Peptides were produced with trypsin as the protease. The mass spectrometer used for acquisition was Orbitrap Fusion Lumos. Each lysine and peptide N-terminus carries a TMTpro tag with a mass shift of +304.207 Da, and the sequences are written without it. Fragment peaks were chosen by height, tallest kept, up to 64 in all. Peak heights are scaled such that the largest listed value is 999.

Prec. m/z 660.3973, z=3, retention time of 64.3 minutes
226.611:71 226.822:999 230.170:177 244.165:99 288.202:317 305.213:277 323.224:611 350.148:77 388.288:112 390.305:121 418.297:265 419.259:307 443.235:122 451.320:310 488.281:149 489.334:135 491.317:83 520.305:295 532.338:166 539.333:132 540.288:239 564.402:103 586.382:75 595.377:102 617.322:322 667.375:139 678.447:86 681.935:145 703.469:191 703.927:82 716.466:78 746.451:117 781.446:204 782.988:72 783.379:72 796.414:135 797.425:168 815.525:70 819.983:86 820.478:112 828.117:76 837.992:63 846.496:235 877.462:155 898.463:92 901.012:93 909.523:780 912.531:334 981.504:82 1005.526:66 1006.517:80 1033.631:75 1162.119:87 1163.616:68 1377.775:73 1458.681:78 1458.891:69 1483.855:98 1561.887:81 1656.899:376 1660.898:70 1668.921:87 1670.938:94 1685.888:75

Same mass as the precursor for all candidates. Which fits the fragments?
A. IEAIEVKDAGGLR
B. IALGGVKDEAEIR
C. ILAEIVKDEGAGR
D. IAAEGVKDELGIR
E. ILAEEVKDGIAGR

Option B: IALGGVKDEAEIR.

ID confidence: 99%
Labelled peaks:
288.20,y2
488.28,y4
617.32,y5
1377.78,y10
1561.89,y12
781.45,y12++
418.30,b1
489.33,b2
716.47,b5
815.53,b6
681.94,b8++
746.45,b9++
846.50,b11++
837.99,b11-NH3++
390.31,a1
305.21,intact tag